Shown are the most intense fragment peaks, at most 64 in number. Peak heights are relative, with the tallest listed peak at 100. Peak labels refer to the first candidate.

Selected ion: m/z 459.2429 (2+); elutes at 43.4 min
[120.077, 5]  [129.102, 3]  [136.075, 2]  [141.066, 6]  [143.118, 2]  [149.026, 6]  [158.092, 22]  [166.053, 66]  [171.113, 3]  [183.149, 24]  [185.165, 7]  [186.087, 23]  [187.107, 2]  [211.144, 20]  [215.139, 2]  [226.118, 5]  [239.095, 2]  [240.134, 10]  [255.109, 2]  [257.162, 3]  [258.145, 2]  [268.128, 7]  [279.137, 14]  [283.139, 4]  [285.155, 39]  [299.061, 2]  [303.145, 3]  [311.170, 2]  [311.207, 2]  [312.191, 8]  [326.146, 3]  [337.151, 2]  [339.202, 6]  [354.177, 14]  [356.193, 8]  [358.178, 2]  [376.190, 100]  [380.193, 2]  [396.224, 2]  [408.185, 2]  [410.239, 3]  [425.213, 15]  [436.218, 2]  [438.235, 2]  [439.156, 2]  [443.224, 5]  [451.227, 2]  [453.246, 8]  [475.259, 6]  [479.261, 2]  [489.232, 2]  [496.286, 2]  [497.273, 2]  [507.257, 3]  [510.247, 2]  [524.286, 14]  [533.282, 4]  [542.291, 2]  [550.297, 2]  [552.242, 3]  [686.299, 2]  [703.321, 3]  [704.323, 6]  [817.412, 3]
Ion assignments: y3 at 376.190, y1 at 166.053, b3 at 285.155, int(PI-CO) at 183.149, b2 at 186.087, a2 at 158.092, int(PI) at 211.144, b5-H2O at 425.213, b6-H2O at 524.286, y2 at 279.137, int(VAS-H2O) at 240.134, y3-CH4SO at 312.191, b4 at 356.193, b3-NH3 at 268.128, y4 at 475.259, b5 at 443.224, int(AV) at 171.113, a3 at 257.162, int(VAS) at 258.145, int(AV-CO) at 143.118, y2-CH4SO at 215.139, b6 at 542.291, y3-H2O at 358.178, int(SV) at 187.107
Likeliest peptide: NAVASVPIM[+15.9949] (99%)
Molecular formula: C39H68N10O13S
Calculated mass: 916.4688 Da
Precursor mass error: +2.7 ppm
Share of listed intensity explained: 75%
Cleavages seen: 7 of 8
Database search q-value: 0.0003
Protein: Histone-lysine N-methyltransferase EZH2 (EZH2, Q15910)
Protein positions: 102-110
Observed mass: 916.471 Da
Order not fixed by the main ion series: N1-A2

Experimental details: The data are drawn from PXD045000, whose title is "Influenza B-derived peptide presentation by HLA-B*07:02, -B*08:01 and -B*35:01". organism=Homo sapiens. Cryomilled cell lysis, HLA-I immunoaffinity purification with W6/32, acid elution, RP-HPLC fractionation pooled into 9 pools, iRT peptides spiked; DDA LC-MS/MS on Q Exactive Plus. The experiment did not involve protease digestion of the sample.